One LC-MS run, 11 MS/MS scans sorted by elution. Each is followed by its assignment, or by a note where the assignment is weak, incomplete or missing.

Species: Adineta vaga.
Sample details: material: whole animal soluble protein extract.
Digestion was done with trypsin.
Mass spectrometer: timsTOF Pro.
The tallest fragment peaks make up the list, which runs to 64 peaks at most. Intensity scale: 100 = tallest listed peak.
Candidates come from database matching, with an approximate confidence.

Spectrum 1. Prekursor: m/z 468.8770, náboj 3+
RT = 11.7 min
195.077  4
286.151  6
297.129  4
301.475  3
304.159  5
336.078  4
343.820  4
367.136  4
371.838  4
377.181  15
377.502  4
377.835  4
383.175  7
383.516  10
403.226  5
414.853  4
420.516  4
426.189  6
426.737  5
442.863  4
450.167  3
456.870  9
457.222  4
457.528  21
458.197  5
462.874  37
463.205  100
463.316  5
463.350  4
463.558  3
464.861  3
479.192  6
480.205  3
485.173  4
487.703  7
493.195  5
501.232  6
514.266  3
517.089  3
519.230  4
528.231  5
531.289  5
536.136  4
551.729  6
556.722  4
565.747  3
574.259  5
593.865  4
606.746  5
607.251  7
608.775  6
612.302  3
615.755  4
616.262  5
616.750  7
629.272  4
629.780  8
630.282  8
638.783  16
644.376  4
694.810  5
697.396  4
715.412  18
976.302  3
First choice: QEQEHALQVER plus a calcium ion in place of two protons (+37.947 Da), site not determined
Estimated confidence: fairly high, 90%
Ion assignments:
precursor-NH3+++ 463.21
precursor-H2O+++ 462.87
y6+ 715.41
y10++ 638.78
y10-H2O++ isotope 630.28
y10-H2O++ 629.78
b10-NH3++ 607.25
y9+++ 383.18
y10+++ 426.19
y2-H2O+ 286.15
y8-H2O++ 501.23
y9++ 574.26
y2+ 304.16
y4+ 531.29
y3+ 403.23
b8-NH3++ 493.20
b10++ isotope 616.26
y7++ 426.74
b10-H2O++ 606.75
b4-NH3+ 536.14
y6-H2O+ 697.40
b10++ 615.76
y5+ 644.38
y9-NH3++ 565.75
y4-NH3+ 514.27

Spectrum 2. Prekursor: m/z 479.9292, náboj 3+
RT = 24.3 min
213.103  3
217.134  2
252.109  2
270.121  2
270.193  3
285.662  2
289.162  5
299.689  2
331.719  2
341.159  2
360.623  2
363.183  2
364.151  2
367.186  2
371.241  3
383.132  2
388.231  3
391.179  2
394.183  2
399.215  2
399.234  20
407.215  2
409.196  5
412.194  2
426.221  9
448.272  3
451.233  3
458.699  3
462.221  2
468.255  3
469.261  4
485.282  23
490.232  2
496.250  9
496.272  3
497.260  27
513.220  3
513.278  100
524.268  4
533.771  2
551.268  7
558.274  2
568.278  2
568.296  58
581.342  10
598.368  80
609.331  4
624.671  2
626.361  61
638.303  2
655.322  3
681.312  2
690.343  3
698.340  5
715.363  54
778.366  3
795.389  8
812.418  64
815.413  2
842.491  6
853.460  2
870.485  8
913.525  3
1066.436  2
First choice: R[Methyl]VENIPFAAHNR
Estimated confidence: medium, 80%
Alternative assignments: RVE[Methyl]NIPFAAHNR [very low, 10%]
Ion assignments (best match):
b4+ 513.28
a5+ 598.37
y7+ 812.42
b5+ 626.36
y5+ 568.30
y6+ 715.36
y4+ 497.26
a4+ 485.28
b3+ 399.23
y3+ 426.22
b4-NH3+ 496.25
b7+ 870.49
y7-NH3+ 795.39
y5-NH3+ 551.27
a7+ 842.49
y3-NH3+ 409.20
y2+ 289.16
y6-NH3+ 698.34
b5-NH3+ 609.33
b2+ 270.19
a3+ 371.24
int HN 252.11
int AAHN 394.18
int PFAAHN 638.30
b7-NH3+ 853.46

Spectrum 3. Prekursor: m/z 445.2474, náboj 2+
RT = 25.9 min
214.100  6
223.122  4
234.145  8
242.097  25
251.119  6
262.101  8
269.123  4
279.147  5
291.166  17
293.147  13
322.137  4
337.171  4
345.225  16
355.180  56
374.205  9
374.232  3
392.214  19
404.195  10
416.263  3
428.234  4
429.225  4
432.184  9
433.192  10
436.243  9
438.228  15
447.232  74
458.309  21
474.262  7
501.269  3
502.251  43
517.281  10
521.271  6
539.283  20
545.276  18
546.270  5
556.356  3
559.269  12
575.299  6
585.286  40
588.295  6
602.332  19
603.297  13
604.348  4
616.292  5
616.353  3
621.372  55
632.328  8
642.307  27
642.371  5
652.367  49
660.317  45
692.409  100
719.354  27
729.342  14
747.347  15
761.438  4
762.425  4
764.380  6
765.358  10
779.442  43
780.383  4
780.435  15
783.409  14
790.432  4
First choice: QS[Dehydrated]AYLIGR
Estimated confidence: low, 45%
Ion assignments:
y6+ 692.41
y5+ 621.37
y4+ 458.31
b5+ 545.28
y3+ 345.23
a5+ 517.28
a4+ 404.20
precursor-H2O++ 436.24
b4+ 432.18
y7+ 761.44
y5-NH3+ 604.35
b3+ 269.12

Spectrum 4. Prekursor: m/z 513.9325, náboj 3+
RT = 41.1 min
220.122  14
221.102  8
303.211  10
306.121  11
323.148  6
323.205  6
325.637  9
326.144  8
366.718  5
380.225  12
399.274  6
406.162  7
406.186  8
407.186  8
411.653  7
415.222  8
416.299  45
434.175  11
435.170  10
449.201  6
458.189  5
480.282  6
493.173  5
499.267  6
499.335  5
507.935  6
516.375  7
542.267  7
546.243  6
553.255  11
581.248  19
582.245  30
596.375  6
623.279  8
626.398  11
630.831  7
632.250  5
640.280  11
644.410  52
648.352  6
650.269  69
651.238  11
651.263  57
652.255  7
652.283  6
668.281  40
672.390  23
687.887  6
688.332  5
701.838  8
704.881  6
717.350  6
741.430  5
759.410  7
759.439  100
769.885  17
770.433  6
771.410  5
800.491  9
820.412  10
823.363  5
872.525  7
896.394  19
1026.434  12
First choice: QHGE[Dehydrated]FSIDEVIKR
Estimated confidence: low, 60%
Alternative assignments: QHGEFS[Dehydrated]IDEVIKR [very low, 30%]
Ion assignments (best match):
y6+ 759.44
b6-H2O+ 650.27
y5+ 644.41
y3+ 416.30
b6+ 668.28
b8+ 896.39
b5+ 581.25
y6++ 380.23
a5+ 553.26
b3-NH3+ 306.12
b4+ 434.18
y5-H2O+ 626.40
y2+ 303.21
b6-H2O++ 325.64
a4+ 406.19
y7+ 872.53
y3-NH3+ 399.27
precursor-H2O+++ 507.94
y8++ 480.28
b3+ 323.15
y6-H2O+ 741.43

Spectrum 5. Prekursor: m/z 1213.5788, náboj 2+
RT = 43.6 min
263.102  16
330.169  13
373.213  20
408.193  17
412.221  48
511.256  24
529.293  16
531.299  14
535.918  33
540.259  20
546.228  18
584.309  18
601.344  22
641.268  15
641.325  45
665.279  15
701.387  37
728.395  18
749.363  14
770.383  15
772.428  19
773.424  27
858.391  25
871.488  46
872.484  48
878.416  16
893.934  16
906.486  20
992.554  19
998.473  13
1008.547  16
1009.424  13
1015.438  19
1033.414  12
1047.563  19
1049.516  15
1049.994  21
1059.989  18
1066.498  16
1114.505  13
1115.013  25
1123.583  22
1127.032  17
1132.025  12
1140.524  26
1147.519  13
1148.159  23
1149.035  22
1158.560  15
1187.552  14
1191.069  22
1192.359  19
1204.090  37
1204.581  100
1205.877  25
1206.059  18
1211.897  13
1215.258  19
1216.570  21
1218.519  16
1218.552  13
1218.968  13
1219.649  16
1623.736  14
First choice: AKETVATAVHDFEQEQTYTEK via the M+1 peak
Estimated confidence: very low, 30%
Alternative assignments: AKETVATAVHDFEQ[Deamidated]EQTYTEK [very low, 5%]
Ion assignments (best match):
precursor-NH3++ 1204.58
b4-H2O+ 412.22
b9+ isotope 872.48
b9+ 871.49
y5+ 641.33
precursor-H2O++ 1204.09
b7+ 701.39
b8+ isotope 773.42
b11+ 1123.58
y4+ 540.26
b8+ 772.43
b19-H2O++ 1066.50
b5+ 529.29
b10+ 1008.55
int ETV 330.17
y17++ 998.47

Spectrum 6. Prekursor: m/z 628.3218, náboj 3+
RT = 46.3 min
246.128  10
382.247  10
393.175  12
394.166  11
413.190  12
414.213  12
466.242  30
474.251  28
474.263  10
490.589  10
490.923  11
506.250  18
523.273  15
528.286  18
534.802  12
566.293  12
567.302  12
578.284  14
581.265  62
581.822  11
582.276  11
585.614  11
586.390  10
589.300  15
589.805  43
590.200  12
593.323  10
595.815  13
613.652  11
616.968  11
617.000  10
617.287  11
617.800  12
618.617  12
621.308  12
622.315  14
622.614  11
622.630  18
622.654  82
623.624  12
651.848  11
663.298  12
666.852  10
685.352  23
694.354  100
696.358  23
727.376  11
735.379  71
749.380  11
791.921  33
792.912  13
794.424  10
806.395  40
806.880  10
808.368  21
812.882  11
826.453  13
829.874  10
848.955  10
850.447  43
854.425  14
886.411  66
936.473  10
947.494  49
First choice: WNIHEQKPGVLDFSGR
Estimated confidence: high, 99%
Bonds covered: 10 of 15
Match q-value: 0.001
Ion assignments:
y6+ 694.35
precursor-NH3+++ 622.65
y13++ 735.38
y5+ 581.27
y9+ 947.49
y8+ 850.45
y14++ 791.92
y4+ 466.24
y9++ 474.25
b6+ 808.37
y14+++ 528.29
precursor-H2O+++ 622.32
y15+++ 566.29
b3+ 414.21
b5-NH3+ 663.30
y13+++ isotope 490.92
b11++ 651.85
y13+++ 490.59
b7+ 936.47
int KPGV 382.25
y11-H2O++ 593.32
y15++ 848.96
y12++ 666.85

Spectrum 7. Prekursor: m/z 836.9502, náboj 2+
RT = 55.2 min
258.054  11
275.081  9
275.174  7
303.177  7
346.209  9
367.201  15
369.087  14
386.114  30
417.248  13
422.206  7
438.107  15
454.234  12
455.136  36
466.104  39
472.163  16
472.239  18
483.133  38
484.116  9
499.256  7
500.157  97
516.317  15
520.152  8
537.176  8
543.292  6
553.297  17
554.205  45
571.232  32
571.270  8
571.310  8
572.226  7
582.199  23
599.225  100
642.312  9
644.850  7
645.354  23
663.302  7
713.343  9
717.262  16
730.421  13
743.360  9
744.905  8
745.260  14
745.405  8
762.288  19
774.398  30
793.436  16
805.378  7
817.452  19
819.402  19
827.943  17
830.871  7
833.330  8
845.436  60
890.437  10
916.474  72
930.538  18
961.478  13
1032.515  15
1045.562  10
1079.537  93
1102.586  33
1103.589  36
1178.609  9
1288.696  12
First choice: SPSLSVGDISK[Carbamidomethyl]EIGAR
Estimated confidence: medium, 65%
Ion assignments:
y10+ isotope 1103.59
y10+ 1102.59
y7+ 817.45
b5+ 472.24
y8+ 930.54
precursor-H2O++ 827.94
b6-H2O+ 553.30
y15++ 793.44
b4-H2O+ 367.20
y6+ 730.42
b5-H2O+ 454.23
y12+ 1288.70
y9+ 1045.56
b8+ 743.36
b6+ 571.31
y14++ isotope 745.41
y14++ 744.91
y3+ 303.18
y12++ 644.85
y10-NH3++ 543.29

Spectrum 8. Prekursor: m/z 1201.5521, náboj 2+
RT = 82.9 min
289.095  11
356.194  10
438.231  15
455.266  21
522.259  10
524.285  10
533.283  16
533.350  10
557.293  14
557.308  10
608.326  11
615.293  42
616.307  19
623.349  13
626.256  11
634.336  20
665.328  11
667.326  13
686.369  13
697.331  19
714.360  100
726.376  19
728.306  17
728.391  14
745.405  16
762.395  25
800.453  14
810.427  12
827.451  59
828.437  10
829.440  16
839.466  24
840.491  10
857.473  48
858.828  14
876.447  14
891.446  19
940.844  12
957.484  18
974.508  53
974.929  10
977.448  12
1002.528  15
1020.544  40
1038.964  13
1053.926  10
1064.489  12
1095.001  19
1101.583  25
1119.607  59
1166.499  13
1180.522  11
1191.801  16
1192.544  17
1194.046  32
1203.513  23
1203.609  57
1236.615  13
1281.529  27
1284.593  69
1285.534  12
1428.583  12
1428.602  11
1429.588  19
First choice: VNIQC[Carbamidomethyl]VLFFDC[Carbamidomethyl]DEKT[Formyl]C[Carbamidomethyl]VAR
Estimated confidence: medium, 80%
Ion assignments:
b6+ 714.36
b7+ 827.45
b8+ 974.51
b5+ 615.29
y10+ 1281.53
y6+ 762.40
b4+ 455.27
y17++ 1095.00
b6-NH3+ 697.33
y7+ 891.45
y11+ isotope 1429.59
b8-NH3+ 957.48
precursor-H2O++ 1192.54
b4-NH3+ 438.23
b10+ 1236.62
y9+ 1166.50
a6+ 686.37
b7-NH3+ 810.43
y11+ 1428.58
int NIQ 356.19

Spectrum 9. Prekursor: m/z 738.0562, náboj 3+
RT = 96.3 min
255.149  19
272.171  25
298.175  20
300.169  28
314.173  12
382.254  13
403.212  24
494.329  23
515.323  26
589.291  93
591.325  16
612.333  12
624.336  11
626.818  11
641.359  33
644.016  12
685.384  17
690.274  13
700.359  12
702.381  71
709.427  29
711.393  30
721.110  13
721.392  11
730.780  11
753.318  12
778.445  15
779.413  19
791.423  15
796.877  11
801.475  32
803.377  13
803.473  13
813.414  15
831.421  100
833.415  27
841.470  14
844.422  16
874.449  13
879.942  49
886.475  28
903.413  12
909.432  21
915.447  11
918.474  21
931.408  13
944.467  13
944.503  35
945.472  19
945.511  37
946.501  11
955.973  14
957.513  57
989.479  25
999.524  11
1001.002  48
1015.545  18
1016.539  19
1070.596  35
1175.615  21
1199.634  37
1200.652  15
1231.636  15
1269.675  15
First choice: PIGLINTSWGGTAIELWMPR
Estimated confidence: fairly high, 90%
Bonds covered: 9 of 19
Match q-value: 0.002
Ion assignments:
y6+ 831.42
y4+ 589.29
y5+ 702.38
y7+ isotope 945.51
y7+ 944.50
b7+ 709.43
y2+ 272.17
y3+ 403.21
b5+ 494.33
y2-NH3+ 255.15
y8+ 1015.55
y6-H2O+ 813.41
b8-H2O+ 778.45
int AIE 314.17

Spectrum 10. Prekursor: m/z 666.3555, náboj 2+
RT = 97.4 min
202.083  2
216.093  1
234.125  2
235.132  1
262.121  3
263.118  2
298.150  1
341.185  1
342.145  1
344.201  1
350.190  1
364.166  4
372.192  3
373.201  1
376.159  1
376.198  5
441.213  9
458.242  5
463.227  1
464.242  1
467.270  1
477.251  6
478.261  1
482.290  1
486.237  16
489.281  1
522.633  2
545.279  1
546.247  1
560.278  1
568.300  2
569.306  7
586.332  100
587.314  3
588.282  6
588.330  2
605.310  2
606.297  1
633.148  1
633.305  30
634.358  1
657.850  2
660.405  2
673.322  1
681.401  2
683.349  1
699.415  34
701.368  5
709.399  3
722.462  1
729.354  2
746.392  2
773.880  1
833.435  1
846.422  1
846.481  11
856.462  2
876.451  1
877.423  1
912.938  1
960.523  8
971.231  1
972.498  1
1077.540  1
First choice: [Glu->pyro-Glu]-ELFNFLPLSNR
Estimated confidence: medium, 75%
Ion assignments:
y5+ 586.33
y6+ 699.42
b5+ 633.31
b4+ 486.24
y7+ 846.48
y8+ 960.52
y5-NH3+ 569.31
a4+ 458.24
y3+ 376.20
int FN 262.12
b3+ 372.19
a5+ 605.31
precursor-NH3++ 657.85
b6+ 746.39
b6-NH3+ 729.35
y6-H2O+ 681.40
int FN-CO 234.13
int SN 202.08
y4+ 489.28
a3+ 344.20

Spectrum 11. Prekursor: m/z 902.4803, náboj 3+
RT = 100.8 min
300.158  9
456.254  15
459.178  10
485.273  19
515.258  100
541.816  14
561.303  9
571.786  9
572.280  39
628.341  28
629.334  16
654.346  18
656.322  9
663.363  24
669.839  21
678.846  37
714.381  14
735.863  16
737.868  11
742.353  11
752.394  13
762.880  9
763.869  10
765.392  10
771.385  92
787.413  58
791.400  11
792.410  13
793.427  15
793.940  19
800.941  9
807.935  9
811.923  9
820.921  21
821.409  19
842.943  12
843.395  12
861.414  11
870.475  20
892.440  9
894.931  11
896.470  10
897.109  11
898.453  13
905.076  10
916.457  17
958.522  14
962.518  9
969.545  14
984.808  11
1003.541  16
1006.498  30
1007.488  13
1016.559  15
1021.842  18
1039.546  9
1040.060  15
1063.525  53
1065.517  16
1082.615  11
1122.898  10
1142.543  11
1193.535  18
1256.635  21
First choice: RDALTIAEVLEDVFLN[Deamidated]IYLPENR via the M+1 peak
Estimated confidence: medium, 70%
Alternative assignments: RDALTIAEVLEDVFLNIYLPENR via the M+2 peak [very low, 15%]
Ion assignments (best match):
y4+ 515.26
y5+ 628.34
b22-H2O++ 1256.64
b8+ 870.48
b9++ 485.27
b4+ 456.25
b9+ 969.55
b10++ 541.82
y6+ isotope 792.41
y6+ 791.40
b10+ 1082.62
precursor-NH3+++ 896.47
int DAL 300.16